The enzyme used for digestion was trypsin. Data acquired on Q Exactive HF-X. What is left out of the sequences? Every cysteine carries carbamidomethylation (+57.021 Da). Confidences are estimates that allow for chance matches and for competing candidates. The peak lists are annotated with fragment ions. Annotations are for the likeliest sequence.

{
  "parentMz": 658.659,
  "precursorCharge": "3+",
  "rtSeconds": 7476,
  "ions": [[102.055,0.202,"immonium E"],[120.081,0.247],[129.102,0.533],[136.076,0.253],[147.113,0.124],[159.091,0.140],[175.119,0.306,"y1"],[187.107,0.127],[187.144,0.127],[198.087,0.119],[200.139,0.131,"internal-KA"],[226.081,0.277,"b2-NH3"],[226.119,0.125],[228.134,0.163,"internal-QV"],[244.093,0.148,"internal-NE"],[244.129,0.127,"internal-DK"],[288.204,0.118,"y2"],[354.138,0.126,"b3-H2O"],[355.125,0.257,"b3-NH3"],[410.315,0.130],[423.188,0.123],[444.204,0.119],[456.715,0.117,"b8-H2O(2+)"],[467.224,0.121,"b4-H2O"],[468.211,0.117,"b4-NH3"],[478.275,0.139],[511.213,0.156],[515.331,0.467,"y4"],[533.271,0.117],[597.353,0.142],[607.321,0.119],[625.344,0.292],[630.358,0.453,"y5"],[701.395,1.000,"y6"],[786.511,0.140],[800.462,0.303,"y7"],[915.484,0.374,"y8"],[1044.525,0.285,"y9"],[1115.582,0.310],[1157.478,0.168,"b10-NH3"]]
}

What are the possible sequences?
QNELMDKAEDVADQVLR (0.99)

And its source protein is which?
Surfeit locus protein 4 (DPMN_049059, A0A9D4DCS6, Dreissena polymorpha), residues 4 to 20.